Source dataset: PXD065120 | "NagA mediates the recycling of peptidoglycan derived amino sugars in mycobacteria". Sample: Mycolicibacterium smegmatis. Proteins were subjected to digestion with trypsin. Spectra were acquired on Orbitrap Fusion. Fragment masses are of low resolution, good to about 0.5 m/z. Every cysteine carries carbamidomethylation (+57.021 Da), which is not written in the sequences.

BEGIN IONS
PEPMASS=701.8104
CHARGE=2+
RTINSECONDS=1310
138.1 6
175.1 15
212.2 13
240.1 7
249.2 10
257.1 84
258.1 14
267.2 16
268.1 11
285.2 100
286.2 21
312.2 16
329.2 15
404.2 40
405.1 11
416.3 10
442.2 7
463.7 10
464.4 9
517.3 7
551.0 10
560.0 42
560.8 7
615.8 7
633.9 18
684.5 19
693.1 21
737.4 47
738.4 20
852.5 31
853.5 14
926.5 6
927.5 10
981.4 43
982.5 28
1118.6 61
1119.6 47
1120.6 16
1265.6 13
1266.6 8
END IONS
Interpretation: HFHEDGYTSPGR - 0.99
PTMs: none
Elemental formula: C61H83N19O20
Protein: Aspartyl/glutamyl-tRNA(Asn/Gln) amidotransferase subunit B (gatB, A0QUX1)
Fragment annotation: 175.1 [y(1)]; 257.1 [a(2)]; 267.2 [b(2)-18]; 285.2 [b(2)]; 312.2 [y(3)-17]; 329.2 [y(3)]; 404.2 [b(3)-18]; 405.1 [b(3)-18 isotope]; 416.3 [y(4)]; 517.3 [y(5)]; 560.0 [y(10)^2+]; 693.1 [p-18^2+]; 737.4 [y(7)]; 738.4 [y(7) isotope]; 852.5 [y(8)]; 853.5 [y(8) isotope]; 981.4 [y(9)]; 982.5 [y(9) isotope]; 1118.6 [y(10)]; 1119.6 [y(10) isotope]; 1265.6 [y(11)]; 1266.6 [y(11) isotope]